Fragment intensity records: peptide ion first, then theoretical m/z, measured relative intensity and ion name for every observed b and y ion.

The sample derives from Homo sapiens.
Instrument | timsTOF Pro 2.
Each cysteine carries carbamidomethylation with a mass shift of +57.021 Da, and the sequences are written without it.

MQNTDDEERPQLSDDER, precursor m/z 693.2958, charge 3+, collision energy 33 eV
304.162 276 y2
374.149 481 b3
558.276 167 y9(2+)
621.247 702 y5
687.318 213 y11(2+)
705.251 372 b6
734.332 330 y6
744.832 999 y12(2+)
852.869 581 y14(2+)
909.890 552 y15(2+)

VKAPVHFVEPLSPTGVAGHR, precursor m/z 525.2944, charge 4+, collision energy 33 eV
220.622 423 y4(2+)
299.208 318 b3
316.698 370 b6(2+)
369.199 414 y3
390.232 148 b7(2+)
397.717 417 y8(2+)
439.766 409 b8(2+)
440.236 741 y4
441.233 176 y9(2+)
495.329 376 b5
504.287 349 b9(2+)
539.305 456 y5
552.814 486 b10(2+)
596.326 856 y6
609.356 626 b11(2+)
652.872 423 b12(2+)
697.374 999 y7
779.456 241 b7
780.433 91 b15(2+)
794.427 307 y8
878.525 222 b8
881.459 373 y9
962.526 167 b19(2+)
1007.567 310 b9
1217.704 74 b11

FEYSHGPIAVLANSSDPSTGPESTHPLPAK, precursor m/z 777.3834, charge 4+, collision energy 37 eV
277.118 405 b2
315.203 384 y3
409.677 819 b7(2+)
466.219 376 b8(2+)
501.738 405 b9(2+)
525.340 405 y5
538.790 594 y10(2+)
551.272 696 b10(2+)
567.301 431 y11(2+)
607.814 285 b11(2+)
617.825 396 y12(2+)
643.332 390 b12(2+)
661.341 309 y13(2+)
662.398 335 y6
664.273 320 b5
709.867 647 y14(2+)
721.294 332 b6
743.870 999 b14(2+)
763.446 265 y7
767.381 446 y15(2+)
810.897 387 y16(2+)
818.347 376 b7
844.899 367 b16(2+)
850.478 338 y8
854.413 577 y17(2+)
893.426 702 b17(2+)
911.434 402 y18(2+)
931.431 708 b8
946.953 495 y19(2+)
979.521 149 y9
1002.468 472 b9
1003.495 149 y20(2+)
1076.573 420 y10
1101.536 350 b10
1133.595 157 y11
1214.620 280 b11
1234.643 189 y12
1285.658 210 b12
1533.754 326 y15

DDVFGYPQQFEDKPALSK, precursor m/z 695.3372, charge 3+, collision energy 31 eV
330.130 524 b3
515.319 211 y5
643.414 323 y6
694.364 999 y12(2+)
758.441 280 y7
775.896 768 y13(2+)
804.407 567 y14(2+)
877.941 445 y15(2+)
887.483 382 y8
1387.722 389 y12

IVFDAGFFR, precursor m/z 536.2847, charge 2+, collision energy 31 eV
526.277 343 y4
597.314 629 y5
712.341 428 y6
859.410 999 y7
958.478 170 y8

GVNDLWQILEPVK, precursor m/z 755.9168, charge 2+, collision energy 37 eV
271.140 999 b3
343.234 477 y3
472.277 721 y4
499.251 694 b5
585.361 566 y5
685.330 633 b6
698.445 943 y6
813.389 705 b7
826.503 533 y7
926.473 588 b8
1012.583 727 y8
1125.667 699 y9
1240.694 760 y10

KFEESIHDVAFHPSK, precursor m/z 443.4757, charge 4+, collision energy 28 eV
234.145 477 y2
331.198 995 y3
468.257 281 y4
493.733 941 b8(2+)
519.262 624 y9(2+)
534.256 794 b4
543.267 424 b9(2+)
578.785 999 b10(2+)
615.325 647 y5
619.320 566 y11(2+)
621.288 343 b5
686.362 584 y6
734.372 397 b6
748.362 700 y13(2+)
785.430 272 y7
871.431 624 b7
900.457 397 y8
986.458 183 b8
1037.516 459 y9
1085.526 321 b9

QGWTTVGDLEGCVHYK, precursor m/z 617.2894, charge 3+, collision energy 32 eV
372.167 655 b3
382.181 846 y6(2+)
446.703 802 y7(2+)
447.235 600 y3
574.262 512 b5
589.269 659 y10(2+)
638.803 822 y11(2+)
689.327 669 y12(2+)
706.334 674 y5
730.352 546 b7
739.851 787 y13(2+)
763.356 591 y6
832.891 886 y14(2+)
845.379 630 b8
892.398 999 y7

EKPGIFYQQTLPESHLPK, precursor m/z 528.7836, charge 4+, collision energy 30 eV
244.166 780 y2
258.145 659 b2
357.250 688 y3
404.222 647 y7(2+)
412.219 457 b4
494.309 380 y4
525.303 627 b5
546.280 490 b9(2+)
581.341 251 y5
639.346 384 y11(2+)
672.372 922 b6
710.383 243 y6
720.878 999 y12(2+)
807.436 829 y7
835.435 514 b7
920.520 493 y8
963.493 473 b8
1021.568 133 y9
1149.626 198 y10

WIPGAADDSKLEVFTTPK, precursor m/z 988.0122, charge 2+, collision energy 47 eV
244.166 664 y2
300.171 788 b2
525.282 757 b5
593.329 999 y5
692.398 881 y6
821.440 763 y7
826.373 813 b8
934.524 862 y8

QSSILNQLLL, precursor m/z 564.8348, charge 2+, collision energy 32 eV
416.214 623 b4
529.298 677 b5
643.341 892 b6
771.400 650 b7
884.484 381 b8
913.572 999 y8

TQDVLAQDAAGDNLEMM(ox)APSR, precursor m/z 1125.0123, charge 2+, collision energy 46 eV
345.140 999 b3
430.241 736 y4
557.293 772 b5
628.330 441 b6
756.389 282 b7
942.453 190 b9
1013.490 245 b10
1493.636 858 y14

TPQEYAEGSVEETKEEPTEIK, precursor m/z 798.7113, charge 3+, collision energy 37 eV
260.197 591 y2
456.209 778 b4
537.787 927 y9(2+)
587.340 442 y5
602.309 610 y10(2+)
619.272 615 b5
690.309 605 b6
716.383 288 y6
759.880 72 y13(2+)
788.391 826 y14(2+)
819.352 538 b7
839.876 730 b15(2+)
845.425 403 y7
852.912 572 y15(2+)
888.431 778 y16(2+)
963.405 624 b9
969.963 999 y17(2+)
1034.484 884 y18(2+)
1062.474 466 b10
1067.969 658 b19(2+)
1074.568 298 y9
1098.513 495 y19(2+)
1124.511 744 b20(2+)
1203.610 255 y10

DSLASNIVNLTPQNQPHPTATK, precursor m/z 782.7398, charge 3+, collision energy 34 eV
248.160 51 y2
316.150 939 b3
327.682 295 y6(2+)
376.208 365 y7(2+)
387.187 592 b4
420.245 264 y4
474.219 500 b5
517.298 260 y5
588.262 357 b6
609.815 922 y11(2+)
660.339 612 y12(2+)
701.346 642 b7
716.881 334 y13(2+)
751.410 385 y7
773.902 543 y14(2+)
800.415 97 b8
823.436 999 y15(2+)
879.468 180 y8
879.979 297 y16(2+)
914.458 59 b9
915.461 229 b17(2+)
937.000 97 y17(2+)
963.987 370 b18(2+)
980.516 684 y18(2+)
993.511 167 y9
1016.035 374 y19(2+)
1027.542 231 b10
1121.570 183 y10
1128.589 110 b11
1218.623 196 y11